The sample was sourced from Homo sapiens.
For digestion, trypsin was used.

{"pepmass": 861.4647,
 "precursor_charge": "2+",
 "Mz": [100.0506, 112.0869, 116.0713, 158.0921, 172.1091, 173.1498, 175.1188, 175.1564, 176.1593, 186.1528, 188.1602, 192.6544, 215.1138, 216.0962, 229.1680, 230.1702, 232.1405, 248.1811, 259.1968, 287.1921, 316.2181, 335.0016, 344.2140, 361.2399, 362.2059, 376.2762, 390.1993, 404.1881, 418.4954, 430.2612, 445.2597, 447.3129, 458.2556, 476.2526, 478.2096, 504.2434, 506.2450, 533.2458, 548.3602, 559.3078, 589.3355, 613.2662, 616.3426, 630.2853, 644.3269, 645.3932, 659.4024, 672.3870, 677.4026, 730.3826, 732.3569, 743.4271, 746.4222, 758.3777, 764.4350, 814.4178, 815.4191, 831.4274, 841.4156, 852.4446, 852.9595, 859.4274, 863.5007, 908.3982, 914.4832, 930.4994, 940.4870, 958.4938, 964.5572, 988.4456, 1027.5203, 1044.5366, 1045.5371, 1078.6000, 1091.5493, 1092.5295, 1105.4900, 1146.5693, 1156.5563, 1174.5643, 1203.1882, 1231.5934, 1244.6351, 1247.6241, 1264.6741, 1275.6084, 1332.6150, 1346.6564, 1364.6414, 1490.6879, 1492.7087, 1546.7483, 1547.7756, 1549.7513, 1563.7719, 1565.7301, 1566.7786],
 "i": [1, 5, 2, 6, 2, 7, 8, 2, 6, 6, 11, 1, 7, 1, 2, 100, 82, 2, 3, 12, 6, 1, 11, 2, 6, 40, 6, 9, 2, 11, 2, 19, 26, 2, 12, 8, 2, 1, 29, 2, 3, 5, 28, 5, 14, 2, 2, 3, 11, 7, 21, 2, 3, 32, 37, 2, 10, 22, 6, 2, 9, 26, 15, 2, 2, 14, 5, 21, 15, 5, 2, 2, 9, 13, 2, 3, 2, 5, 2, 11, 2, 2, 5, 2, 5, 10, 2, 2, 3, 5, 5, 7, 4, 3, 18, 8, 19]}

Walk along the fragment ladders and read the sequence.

Precursor m/z = 861.4647, charge = 2+, neutral mass = 1720.915 Da.

Here is the y series, read from the C-terminus and starting from water plus a proton (19.018):
y1 376.2762: +357.2584 = K(+229.16)
y2 447.3129: +71.0367 = A
y3 548.3602: +101.0473 = T
y4 677.4026: +129.0424 = E
y5 764.4350: +87.0324 = S
y6 863.5007: +99.0657 = V
y7 964.5572: +101.0565 = T
y8 1078.6000: +114.0428 = N
y9 1264.6741: +186.0741 = W
From the final y ion to the whole peptide (MH+): 457.25 = a mass that would fit M + P, or N + N, after taking off the terminal +229.16

With a proton (1.007) as the starting point, the b ladder from the N-terminus reads:
b1 287.1921: +286.1848 = G with the terminal +229.16
b2 344.2140: +57.0219 = G
b3 458.2556: +114.0416 = N
b5 758.3777: +300.1221 = a mass that would fit H + Y, or N + W
b6 859.4274: +101.0497 = T
b7 958.4938: +99.0664 = V
b8 1045.5371: +87.0433 = S
b9 1174.5643: +129.0272 = E
b10 1275.6084: +101.0441 = T
b11 1346.6564: +71.0480 = A
The whole peptide (MH+ - H2O) lies 357.26 above the last b ion, matching K(+229.16)

Spectrum assigned to [TMT6plex]-GGNWNTVSETAK[TMT6plex] (calc. 1720.915 Da).

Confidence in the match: 99%
Interpreted peaks:
| m/z | ion |
|---|---|
| 230.1702 | intact tag |
| 376.2762 | y1 |
| 764.4350 | y5 |
| 758.3777 | b5 |
| 548.3602 | y3 |
| 859.4274 | b6 |
| 458.2556 | b3 |
| 831.4274 | a6 |
| 958.4938 | b7 |
| 447.3129 | y2 |
| 964.5572 | y7 |
| 863.5007 | y6 |
| 930.4994 | a7 |
| 1078.6000 | y8 |
| 287.1921 | b1 |
| 1174.5643 | b9 |
| 677.4026 | y4 |
| 344.2140 | b2 |
| 430.2612 | a3 |
| 1275.6084 | b10 |
| 1045.5371 | b8 |
| 852.9595 | prec-NH3++ |
| 730.3826 | a5 |
| 841.4156 | b6-H2O |
| 316.2181 | a2 |
| 940.4870 | b7-H2O |
| 1264.6741 | y9 |
| 1146.5693 | a9 |
| 746.4222 | y5-H2O |
| 259.1968 | a1 |
| 1156.5563 | b9-H2O |
| 1247.6241 | a10 |
| 1346.6564 | b11 |
| 1027.5203 | b8-H2O |
| 216.0962 | int NT |